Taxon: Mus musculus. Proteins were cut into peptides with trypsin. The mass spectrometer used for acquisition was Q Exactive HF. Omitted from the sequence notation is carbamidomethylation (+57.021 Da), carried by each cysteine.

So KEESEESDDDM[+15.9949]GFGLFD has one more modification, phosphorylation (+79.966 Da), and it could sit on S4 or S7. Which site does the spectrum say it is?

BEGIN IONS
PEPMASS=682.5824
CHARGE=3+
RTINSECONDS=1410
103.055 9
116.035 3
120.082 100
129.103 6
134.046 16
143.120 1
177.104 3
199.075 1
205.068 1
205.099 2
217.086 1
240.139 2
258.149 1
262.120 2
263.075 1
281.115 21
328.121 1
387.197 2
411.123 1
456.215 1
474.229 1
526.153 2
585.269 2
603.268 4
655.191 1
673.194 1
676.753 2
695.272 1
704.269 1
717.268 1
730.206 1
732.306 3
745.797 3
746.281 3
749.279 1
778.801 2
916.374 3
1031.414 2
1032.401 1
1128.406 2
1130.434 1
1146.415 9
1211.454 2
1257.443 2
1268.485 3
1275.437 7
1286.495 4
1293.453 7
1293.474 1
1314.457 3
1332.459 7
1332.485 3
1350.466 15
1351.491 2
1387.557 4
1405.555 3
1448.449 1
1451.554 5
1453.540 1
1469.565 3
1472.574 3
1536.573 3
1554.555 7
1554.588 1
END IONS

The answer is S7, corresponding to KEESEES[+79.9663]DDDM[+15.9949]GFGLFD. ion(s): b4 at 474.229, b5 at 603.268 and b6 at 732.306 | fits: S7 | does not fit: S4.

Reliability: 99%
Marked peaks: 134.046 -> y1; 281.115 -> y2; 1032.401 -> y9; 258.149 -> b2; 387.197 -> b3; 474.229 -> b4; 603.268 -> b5; 732.306 -> b6; 1448.449 -> b12; 116.035 -> y1-18; 240.139 -> b2-18; 456.215 -> b4-18; 916.374 -> b8-98; 1146.415 -> b10-98; 1293.453 -> b11-98; 1350.466 -> b12-98; 749.279 -> b13-98(2+); 1554.555 -> b14-98; 177.104 -> internal GF-28; 205.099 -> internal GF; 262.120 -> internal GFG; 120.082 -> immonium F